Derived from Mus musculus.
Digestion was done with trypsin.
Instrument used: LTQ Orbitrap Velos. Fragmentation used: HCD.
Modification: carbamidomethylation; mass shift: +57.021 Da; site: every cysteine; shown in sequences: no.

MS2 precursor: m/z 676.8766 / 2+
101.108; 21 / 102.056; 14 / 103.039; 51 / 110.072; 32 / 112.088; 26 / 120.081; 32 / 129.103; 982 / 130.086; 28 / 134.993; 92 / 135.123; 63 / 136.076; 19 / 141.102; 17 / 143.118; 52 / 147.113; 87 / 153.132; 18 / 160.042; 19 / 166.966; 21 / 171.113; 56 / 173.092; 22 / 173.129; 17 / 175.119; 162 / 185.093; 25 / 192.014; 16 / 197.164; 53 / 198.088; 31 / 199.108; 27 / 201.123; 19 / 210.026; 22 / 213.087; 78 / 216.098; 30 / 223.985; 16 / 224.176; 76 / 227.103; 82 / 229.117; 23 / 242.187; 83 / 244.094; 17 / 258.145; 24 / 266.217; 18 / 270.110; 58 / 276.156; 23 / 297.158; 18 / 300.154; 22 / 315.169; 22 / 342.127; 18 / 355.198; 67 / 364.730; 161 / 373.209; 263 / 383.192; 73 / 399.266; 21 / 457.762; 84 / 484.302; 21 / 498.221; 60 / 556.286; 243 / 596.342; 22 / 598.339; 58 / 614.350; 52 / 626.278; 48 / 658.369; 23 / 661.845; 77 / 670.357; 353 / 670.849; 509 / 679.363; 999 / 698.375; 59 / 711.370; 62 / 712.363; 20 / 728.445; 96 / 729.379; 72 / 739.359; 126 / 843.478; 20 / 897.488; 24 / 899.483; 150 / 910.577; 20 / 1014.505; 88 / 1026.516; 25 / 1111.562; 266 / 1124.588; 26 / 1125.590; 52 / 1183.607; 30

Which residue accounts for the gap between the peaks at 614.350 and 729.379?
Observed difference: 115.029. Matching residue: aspartate (D). Residue mass: 115.027.

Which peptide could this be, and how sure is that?
KLPDGIDQLPEK
Probability correct: 99%

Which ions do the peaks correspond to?
a1+ 101.108
Imm-E 102.056
y1-H2O+ 129.103
y1-NH3+ 130.086
y1+ 147.113
b2-H2O+ 224.176
b2+ 242.187
y2-H2O+ 258.145
internal PDG 270.110
y2+ 276.156
y3-H2O+ 355.198
y3+ 373.209
internal LPDG 383.192
internal PDGID 498.221
y10++ 556.286
y5-H2O+ 596.342
y5+ 614.350
internal PDGIDQ 626.278
y6-H2O+ 711.370
y6+ 729.379
y8+ 899.483
y9+ 1014.505
y10+ 1111.562

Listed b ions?
b2.